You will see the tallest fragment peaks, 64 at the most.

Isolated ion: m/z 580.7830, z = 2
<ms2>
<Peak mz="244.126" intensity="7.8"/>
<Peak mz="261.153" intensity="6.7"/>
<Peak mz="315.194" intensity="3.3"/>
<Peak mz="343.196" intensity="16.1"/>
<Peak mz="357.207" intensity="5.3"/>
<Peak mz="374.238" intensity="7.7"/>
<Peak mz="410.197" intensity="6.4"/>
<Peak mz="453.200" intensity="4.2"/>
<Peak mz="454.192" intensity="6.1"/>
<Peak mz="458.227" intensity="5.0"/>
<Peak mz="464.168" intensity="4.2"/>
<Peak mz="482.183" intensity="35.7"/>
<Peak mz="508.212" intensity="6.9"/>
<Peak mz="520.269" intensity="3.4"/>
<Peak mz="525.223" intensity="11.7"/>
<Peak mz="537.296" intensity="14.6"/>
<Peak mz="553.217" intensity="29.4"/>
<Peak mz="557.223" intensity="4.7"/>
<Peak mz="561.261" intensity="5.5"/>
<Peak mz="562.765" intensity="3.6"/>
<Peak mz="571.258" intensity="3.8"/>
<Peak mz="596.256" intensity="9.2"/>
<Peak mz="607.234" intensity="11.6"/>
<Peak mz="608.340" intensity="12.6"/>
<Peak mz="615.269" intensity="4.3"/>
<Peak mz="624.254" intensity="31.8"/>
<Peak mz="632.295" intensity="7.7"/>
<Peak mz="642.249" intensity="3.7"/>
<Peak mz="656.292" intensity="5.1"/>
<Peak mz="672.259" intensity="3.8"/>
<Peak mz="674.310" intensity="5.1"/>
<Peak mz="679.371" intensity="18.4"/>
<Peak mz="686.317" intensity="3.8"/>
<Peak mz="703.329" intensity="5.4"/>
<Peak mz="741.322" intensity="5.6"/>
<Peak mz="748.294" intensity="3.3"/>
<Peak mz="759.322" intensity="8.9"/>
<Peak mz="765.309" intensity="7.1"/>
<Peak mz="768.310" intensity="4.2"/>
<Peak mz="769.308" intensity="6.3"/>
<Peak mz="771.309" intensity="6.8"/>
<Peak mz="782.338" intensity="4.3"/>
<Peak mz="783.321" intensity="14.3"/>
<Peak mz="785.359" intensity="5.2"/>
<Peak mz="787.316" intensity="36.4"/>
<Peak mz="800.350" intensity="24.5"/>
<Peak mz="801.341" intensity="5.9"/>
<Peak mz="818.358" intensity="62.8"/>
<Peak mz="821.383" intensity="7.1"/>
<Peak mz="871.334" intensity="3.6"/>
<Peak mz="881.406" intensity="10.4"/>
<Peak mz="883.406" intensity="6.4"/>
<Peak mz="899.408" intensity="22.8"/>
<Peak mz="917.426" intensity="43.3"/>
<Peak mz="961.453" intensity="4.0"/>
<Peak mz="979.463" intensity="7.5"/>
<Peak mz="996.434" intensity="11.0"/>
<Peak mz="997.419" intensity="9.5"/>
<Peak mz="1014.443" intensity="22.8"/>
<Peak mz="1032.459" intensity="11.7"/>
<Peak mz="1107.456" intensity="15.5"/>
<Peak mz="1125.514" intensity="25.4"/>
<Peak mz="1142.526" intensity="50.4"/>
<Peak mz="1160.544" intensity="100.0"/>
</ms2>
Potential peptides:
* KDVDAAYLNK and an aluminium ion in place of three protons (+23.958 Da), position not fixed by the fragments	probable
Protein: Keratin, type II cytoskeletal 4 (KRT4, P19013)
Observed mass: 1159.551 Da
Explained peaks:
mz,ion
244.13,b2
261.15,y2
343.20,b3
374.24,y3
464.17,b4-H2O
482.18,b4
508.21,y9-NH3(2+)
520.27,y4-NH3
525.22,a5
537.30,y4
553.22,b5
596.26,a6
608.34,y5
624.25,b6
679.37,y6
759.32,a7
769.31,b7-H2O
787.32,b7
800.35,y7-H2O
818.36,y7
899.41,y8-H2O
917.43,y8
996.43,b9-H2O
997.42,b9-NH3
1014.44,b9
1032.46,y9
1160.54,precursor

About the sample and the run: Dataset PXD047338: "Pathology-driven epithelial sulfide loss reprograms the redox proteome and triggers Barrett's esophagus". Source species: Homo sapiens. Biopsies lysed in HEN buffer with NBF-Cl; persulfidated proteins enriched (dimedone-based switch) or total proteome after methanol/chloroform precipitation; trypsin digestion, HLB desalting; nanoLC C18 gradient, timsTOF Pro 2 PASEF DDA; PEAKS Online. Conditions of this sample: material: esophageal biopsy. Protease used: trypsin. The spectra were recorded on timsTOF Pro 2.